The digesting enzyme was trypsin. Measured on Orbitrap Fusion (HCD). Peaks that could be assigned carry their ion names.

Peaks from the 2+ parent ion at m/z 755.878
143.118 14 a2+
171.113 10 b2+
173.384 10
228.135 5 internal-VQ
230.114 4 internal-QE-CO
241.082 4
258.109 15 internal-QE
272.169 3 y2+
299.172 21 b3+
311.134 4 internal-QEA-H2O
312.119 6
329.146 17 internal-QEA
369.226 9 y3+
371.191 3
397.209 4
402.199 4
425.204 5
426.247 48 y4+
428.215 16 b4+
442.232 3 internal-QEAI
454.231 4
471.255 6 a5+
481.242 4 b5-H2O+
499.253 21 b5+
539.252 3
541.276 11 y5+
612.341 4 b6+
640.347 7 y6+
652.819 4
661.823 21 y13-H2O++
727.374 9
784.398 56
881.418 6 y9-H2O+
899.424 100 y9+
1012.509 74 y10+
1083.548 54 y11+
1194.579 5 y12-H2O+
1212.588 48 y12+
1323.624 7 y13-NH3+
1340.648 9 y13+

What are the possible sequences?
AVQEAIDGSVDGPPR
Probability correct: 99%

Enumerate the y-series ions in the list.
y2, y3, y4, y5, y6, y9, y10, y11, y12 and y13.

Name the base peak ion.
m/z 899.424 represents y9+, namely the last 9 residues (DGSVDGPPR), charge 1+.

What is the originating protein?
thioredoxin-dependent peroxiredoxin (bcp1, A0A0D8FXG0), residues 146 to 160.

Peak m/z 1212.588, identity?
The signal at m/z 1212.588 corresponds to y12+, namely the last 12 residues (EAIDGSVDGPPR), charge 1+.